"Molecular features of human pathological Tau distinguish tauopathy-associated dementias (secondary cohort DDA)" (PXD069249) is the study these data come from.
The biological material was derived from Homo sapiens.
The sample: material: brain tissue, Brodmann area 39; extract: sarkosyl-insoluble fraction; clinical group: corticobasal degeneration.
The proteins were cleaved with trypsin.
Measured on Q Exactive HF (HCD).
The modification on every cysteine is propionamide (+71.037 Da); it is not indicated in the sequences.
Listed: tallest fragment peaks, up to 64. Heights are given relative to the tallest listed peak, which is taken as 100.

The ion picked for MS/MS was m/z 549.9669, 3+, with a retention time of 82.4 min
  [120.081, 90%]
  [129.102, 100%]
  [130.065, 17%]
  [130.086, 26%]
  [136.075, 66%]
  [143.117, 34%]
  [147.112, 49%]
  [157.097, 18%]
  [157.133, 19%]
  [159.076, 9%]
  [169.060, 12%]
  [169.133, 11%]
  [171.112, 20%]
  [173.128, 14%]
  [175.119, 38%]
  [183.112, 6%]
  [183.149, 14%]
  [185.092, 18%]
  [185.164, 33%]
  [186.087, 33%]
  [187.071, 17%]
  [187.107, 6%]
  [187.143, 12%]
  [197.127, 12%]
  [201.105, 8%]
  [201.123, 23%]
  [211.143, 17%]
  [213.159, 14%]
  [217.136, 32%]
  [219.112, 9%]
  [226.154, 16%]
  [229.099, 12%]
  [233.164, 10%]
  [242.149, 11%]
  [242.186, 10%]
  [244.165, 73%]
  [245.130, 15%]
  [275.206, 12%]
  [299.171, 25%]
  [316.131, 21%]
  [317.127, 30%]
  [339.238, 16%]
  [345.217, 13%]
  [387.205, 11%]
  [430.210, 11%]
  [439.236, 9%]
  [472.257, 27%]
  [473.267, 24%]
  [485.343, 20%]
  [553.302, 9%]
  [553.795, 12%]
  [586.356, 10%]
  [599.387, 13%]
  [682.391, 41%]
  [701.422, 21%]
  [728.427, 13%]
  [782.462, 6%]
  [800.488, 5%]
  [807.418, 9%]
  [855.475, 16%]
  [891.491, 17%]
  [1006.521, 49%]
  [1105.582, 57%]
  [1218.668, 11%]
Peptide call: LGQMIVDYENPLKK
Match probability: 99%
Modifications: none | Precursor mass error: +5.3 ppm | Intensity explained: 42% | Bond coverage: 11 of 13 | Taxon: Homo sapiens | Observed mass: 1646.879 Da | Residues whose order the peaks leave open: L1-G2, P11-L12
Fragment annotation:
| m/z | ion |
|---|---|
| 147.112 | y1 |
| 275.206 | y2 |
| 485.343 | y4 |
| 599.387 | y5 |
| 728.427 | y6 |
| 891.491 | y7 |
| 1006.521 | y8 |
| 1105.582 | y9 |
| 553.302 | y9++ |
| 1218.668 | y10 |
| 171.112 | b2 |
| 299.171 | b3 |
| 430.210 | b4 |
| 129.102 | y1-H2O |
| 130.086 | y1-NH3 |
| 143.117 | a2 |
| 317.127 | int GQM |
| 339.238 | int PLK |
| 472.257 | int QMIV |
| 136.075 | immonium Y |